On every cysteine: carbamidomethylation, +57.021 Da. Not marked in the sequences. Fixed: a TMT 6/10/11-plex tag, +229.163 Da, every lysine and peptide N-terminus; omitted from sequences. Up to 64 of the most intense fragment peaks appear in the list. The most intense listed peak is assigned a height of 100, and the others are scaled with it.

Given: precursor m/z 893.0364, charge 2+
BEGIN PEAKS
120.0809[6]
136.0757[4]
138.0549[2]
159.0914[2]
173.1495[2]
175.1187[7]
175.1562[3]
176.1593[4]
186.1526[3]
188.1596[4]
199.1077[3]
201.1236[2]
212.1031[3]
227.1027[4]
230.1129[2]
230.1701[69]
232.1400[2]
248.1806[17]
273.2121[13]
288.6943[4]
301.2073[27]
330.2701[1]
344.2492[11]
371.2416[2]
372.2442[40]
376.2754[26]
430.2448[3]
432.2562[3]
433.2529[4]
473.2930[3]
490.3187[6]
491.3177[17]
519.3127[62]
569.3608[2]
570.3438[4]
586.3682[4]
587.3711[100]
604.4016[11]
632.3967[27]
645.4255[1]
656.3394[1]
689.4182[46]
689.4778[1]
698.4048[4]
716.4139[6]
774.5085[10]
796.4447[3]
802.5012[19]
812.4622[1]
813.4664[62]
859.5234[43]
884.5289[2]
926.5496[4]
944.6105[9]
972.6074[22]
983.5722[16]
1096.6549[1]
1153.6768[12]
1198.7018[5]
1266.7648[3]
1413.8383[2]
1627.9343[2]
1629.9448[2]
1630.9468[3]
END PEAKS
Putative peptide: AAFIGIGLPEPNK
Confidence: 99%
PTMs: only the fixed ones; Backbone bonds with an ion: 12 of 12; Precursor neutral mass: 1784.058 Da; Order not fixed by the main ion series: none
Peak labels:
587.3711 y3
230.1701 whole tag
519.3127 b3
813.4664 y5
689.4182 b5
859.5234 b7
372.2442 b2
632.3967 b4
301.2073 b1
376.2754 y1
972.6074 b8
802.5012 b6
491.3177 a3
983.5722 y7
273.2121 a1
1153.6768 y9
344.2492 a2
604.4016 a4
774.5085 a6
944.6105 a8
490.3187 y2
716.4139 y4
120.0809 imm. F
1198.7018 b10
926.5496 y6
570.3438 y3-NH3
698.4048 y4-H2O
227.1027 PE internal
1266.7648 y10
796.4447 y5-NH3
473.2930 y2-NH3
212.1031 PN internal
199.1077 PE-CO internal
569.3608 y3-H2O
1413.8383 y11
884.5289 precursor-NH3 2+
1096.6549 y8

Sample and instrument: The sample comes from Homo sapiens. Conditions of this sample: material: lung tissue; clinical group: never-smoker lung adenocarcinoma without EGFR or ALK alteration; extract: tryptic peptides, high-pH reversed-phase fraction, global proteome; fraction: 22. Enzyme: trypsin. The fragmentation method was HCD, and the measurements were made on Q Exactive.